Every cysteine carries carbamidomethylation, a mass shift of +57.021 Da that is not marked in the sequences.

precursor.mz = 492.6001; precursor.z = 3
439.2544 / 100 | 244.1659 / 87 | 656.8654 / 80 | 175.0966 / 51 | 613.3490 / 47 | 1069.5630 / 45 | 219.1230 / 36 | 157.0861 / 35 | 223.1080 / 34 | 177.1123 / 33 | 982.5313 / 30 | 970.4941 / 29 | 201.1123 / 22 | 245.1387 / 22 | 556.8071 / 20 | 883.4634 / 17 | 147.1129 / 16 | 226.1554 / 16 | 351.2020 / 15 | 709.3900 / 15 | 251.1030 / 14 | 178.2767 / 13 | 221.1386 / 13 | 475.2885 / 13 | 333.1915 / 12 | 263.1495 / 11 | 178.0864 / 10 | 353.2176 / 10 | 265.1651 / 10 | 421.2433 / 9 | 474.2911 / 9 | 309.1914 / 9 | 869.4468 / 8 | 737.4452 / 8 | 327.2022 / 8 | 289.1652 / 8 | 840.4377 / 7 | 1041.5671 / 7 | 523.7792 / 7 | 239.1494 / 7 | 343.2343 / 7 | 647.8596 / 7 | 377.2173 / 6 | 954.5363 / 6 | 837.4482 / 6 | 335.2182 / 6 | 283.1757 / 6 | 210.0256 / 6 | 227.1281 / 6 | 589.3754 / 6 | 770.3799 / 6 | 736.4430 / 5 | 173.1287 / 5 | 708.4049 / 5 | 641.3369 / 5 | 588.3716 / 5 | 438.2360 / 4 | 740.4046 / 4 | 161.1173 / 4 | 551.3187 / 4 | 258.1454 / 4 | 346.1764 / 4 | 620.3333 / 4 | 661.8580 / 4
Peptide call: YSLEQRLNEVPK
ID confidence: very strong, 99%
Alternatives: none in contention
Calculated mass: 1474.7780 Da
Error: +0.3 ppm
Explained intensity: 31%
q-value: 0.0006
Taxon: Homo sapiens
Peak identities:
439.2544 / 100 (?) | 244.1659 / 87 (y2) | 656.8654 / 80 (y11++) | 175.0966 / 51 (?) | 613.3490 / 47 (y10++) | 1069.5630 / 45 (?) | 219.1230 / 36 (?) | 157.0861 / 35 (?) | 223.1080 / 34 (a2) | 177.1123 / 33 (?) | 982.5313 / 30 (?) | 970.4941 / 29 (?) | 201.1123 / 22 (?) | 245.1387 / 22 (?) | 556.8071 / 20 (y9++) | 883.4634 / 17 (?) | 147.1129 / 16 (y1) | 226.1554 / 16 (y2-H2O) | 351.2020 / 15 (?) | 709.3900 / 15 (?) | 251.1030 / 14 (b2) | 178.2767 / 13 (?) | 221.1386 / 13 (?) | 475.2885 / 13 (?) | 333.1915 / 12 (?) | 263.1495 / 11 (?) | 178.0864 / 10 (?) | 353.2176 / 10 (?) | 265.1651 / 10 (?) | 421.2433 / 9 (?) | 474.2911 / 9 (?) | 309.1914 / 9 (?) | 869.4468 / 8 (?) | 737.4452 / 8 (?) | 327.2022 / 8 (?) | 289.1652 / 8 (?) | 840.4377 / 7 (?) | 1041.5671 / 7 (?) | 523.7792 / 7 (?) | 239.1494 / 7 (?) | 343.2343 / 7 (y3) | 647.8596 / 7 (y11-H2O++) | 377.2173 / 6 (?) | 954.5363 / 6 (?) | 837.4482 / 6 (?) | 335.2182 / 6 (?) | 283.1757 / 6 (?) | 210.0256 / 6 (?) | 227.1281 / 6 (?) | 589.3754 / 6 (?) | 770.3799 / 6 (?) | 736.4430 / 5 (?) | 173.1287 / 5 (?) | 708.4049 / 5 (?) | 641.3369 / 5 (?) | 588.3716 / 5 (?) | 438.2360 / 4 (?) | 740.4046 / 4 (?) | 161.1173 / 4 (?) | 551.3187 / 4 (?) | 258.1454 / 4 (?) | 346.1764 / 4 (b3-H2O) | 620.3333 / 4 (?) | 661.8580 / 4 (?)

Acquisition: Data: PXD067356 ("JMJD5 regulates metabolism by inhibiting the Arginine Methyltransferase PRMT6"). Species listed for the study: Homo sapiens and Mus musculus. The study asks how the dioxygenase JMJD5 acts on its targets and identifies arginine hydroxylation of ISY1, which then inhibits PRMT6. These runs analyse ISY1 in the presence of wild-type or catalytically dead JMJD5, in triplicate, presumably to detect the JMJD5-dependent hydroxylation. Recorded for this sample: genotype: JMJD5 wild type. The digestion used trypsin. Mass spectrometer: Orbitrap Fusion Lumos. Fragmentation method: HCD.